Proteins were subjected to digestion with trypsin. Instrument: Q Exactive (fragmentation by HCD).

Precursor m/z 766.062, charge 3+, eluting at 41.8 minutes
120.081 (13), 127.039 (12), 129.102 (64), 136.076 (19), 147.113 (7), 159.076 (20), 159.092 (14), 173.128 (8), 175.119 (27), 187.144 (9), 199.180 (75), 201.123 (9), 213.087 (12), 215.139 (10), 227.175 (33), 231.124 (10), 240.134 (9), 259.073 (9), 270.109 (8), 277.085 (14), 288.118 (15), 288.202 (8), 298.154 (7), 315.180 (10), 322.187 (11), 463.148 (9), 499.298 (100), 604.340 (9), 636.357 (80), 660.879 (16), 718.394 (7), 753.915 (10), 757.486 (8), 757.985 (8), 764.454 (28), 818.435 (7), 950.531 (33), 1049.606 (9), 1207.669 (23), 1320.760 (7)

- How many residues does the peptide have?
  The peptide is 20 residues long.

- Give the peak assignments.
  y(1) 175.119, y(2) 288.202, y(4) 499.298, y(5) 636.357, y(6) 764.454, y(7) 950.531, y(8) 1049.606, y(10) 1207.669, y(10)^2+ 604.340, y(11) 1320.760, y(11)^2+ 660.879, y(12)^2+ 718.394, y(13)^2+ 753.915, y(14)^2+ 818.435, b(2) 227.175, a(2) 199.180, internal TG 159.076, internal TV-28 173.128, internal LT-28 187.144, internal TV 201.123, internal LT 215.139, internal EM[Oxidation]-18 259.073, internal TGE-18 270.109, internal EM[Oxidation] 277.085, internal TGE 288.118, internal WK 315.180, internal GEM[Oxidation]E 463.148, imm. W 159.092

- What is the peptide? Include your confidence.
  LLTGEM[Oxidation]EADIGTVWKHPNLR 99%

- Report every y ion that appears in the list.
  y1, y2, y4, y5, y6, y7, y8, y10, y11, y12, y13 and y14.